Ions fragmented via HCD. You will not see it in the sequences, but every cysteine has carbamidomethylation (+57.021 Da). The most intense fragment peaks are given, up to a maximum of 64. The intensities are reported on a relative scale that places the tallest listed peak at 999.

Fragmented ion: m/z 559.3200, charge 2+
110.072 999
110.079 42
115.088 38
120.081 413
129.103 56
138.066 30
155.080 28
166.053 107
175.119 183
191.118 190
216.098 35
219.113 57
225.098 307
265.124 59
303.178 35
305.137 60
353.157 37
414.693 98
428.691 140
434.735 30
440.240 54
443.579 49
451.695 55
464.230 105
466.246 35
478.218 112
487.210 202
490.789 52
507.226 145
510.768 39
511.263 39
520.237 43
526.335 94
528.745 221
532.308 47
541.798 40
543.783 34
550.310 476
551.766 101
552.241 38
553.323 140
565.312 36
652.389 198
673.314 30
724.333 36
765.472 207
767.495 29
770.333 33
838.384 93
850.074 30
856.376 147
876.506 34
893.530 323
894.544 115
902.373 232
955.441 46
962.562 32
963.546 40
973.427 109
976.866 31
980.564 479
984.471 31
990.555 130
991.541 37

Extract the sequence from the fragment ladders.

The uncharged mass of the precursor at m/z 559.3200 (2+) is 1116.625 Da.

y series read C-terminus first; origin at water plus a proton (19.018):
y1 175.119: +156.101 = R
y2 303.178: +128.059 = Q
y3 440.240: +137.062 = H
y4 553.323: +113.083 = L/I
y5 652.389: +99.066 = V
y6 765.472: +113.083 = L/I
y7 893.530: +128.058 = Q
y8 980.564: +87.034 = S
Delta mass, final y ion to intact peptide (MH+): 137.07 = H

Starting from a proton (1.007), the b series reads from the N-terminus:
b2 225.098: +224.091 = a gap that may be H + S (this step gives no order)
b3 353.157: +128.059 = Q
b4 466.246: +113.089 = L/I
b5 565.312: +99.066 = V

Match = HSQLVIHQR, mass (calc.) = 1116.615 Da. Telling L from I takes more than these masses.

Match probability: 90%
Labelled peaks: 110.072 (imm. H), 980.564 (y8), 550.310 (precursor-H2O++), 893.530 (y7), 225.098 (b2), 765.472 (y6), 652.389 (y5), 175.119 (y1), 553.323 (y4), 440.240 (y3), 490.789 (y8++), 963.546 (y8-NH3), 353.157 (b3), 565.312 (b5), 216.098 (int(SQ)), 303.178 (y2), 466.246 (b4), 876.506 (y7-NH3), 962.562 (y8-H2O)